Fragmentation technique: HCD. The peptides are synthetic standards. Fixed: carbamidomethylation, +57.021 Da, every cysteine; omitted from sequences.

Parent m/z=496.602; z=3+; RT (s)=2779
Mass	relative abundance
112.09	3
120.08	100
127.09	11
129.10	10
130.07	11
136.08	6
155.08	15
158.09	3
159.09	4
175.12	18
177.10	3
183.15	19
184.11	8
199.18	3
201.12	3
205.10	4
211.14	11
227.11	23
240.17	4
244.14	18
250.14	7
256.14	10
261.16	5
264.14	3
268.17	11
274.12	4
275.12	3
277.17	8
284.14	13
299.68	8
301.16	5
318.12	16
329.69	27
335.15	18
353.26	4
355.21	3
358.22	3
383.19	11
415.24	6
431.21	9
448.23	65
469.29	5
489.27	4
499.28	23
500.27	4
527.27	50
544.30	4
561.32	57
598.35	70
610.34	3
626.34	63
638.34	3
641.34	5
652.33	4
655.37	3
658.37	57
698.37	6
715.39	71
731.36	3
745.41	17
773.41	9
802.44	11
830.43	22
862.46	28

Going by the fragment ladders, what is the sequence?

Precursor record: m/z 496.602 | charge 3+ | neutral mass 1486.784 Da.

Beginning at water plus a proton (19.018), read the y ions from the C-terminus:
y1 175.12: +156.10 = R
y2 335.15: +160.03 = C(+57.02)
y3 448.23: +113.08 = L/I
y4 561.32: +113.09 = L/I
y5 658.37: +97.05 = P
y6 715.39: +57.02 = G
y7 862.46: +147.07 = F
Subtract the last y ion from the whole peptide (MH+): 625.33 = a stretch of undetermined residues

b series (read from the N-terminus; start 1.007, a proton):
b2 244.14: +243.13 = a gap that could be D + K, or R + S
b4 527.27: +283.13 = a gap that could be P + W
b5 626.34: +99.07 = V
b6 773.41: +147.07 = F
b7 830.43: +57.02 = G

Result: [243.13 Da][283.13 Da]VFGPLLCR, incomplete where a mass is shown. Leu and Ile weigh the same, so both are written L.

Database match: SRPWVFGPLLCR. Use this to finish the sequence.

The gap of 243.13 is SR, calculated 243.133.
The gap of 283.13 is PW, calculated 283.132.
The whole peptide comes to 1486.787 Da, against 1486.784 measured.

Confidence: confident
Explained peaks:
| m/z | ion |
|---|---|
| 112.09 | R-NH3 immonium |
| 120.08 | F immonium |
| 127.09 | int GP-CO |
| 155.08 | int GP |
| 158.09 | y1-NH3 |
| 159.09 | W immonium |
| 175.12 | y1 |
| 177.10 | int FG-CO |
| 183.15 | int PL-CO |
| 205.10 | int FG |
| 211.14 | int PL |
| 227.11 | b2-NH3 |
| 244.14 | b2 |
| 256.14 | int PW-CO |
| 264.14 | b4²⁺ |
| 268.17 | int GPL |
| 274.12 | int LC |
| 284.14 | int PW |
| 318.12 | y2-NH3 |
| 329.69 | y5²⁺ |
| 335.15 | y2 |
| 431.21 | y3-NH3 |
| 448.23 | y3 |
| 499.28 | a4 |
| 527.27 | b4 |
| 544.30 | y4-NH3 |
| 561.32 | y4 |
| 598.35 | a5 |
| 626.34 | b5 |
| 641.34 | y5-NH3 |
| 658.37 | y5 |
| 698.37 | y6-NH3 |
| 715.39 | y6 |
| 745.41 | a6 |
| 773.41 | b6 |
| 802.44 | a7 |
| 830.43 | b7 |
| 862.46 | y7 |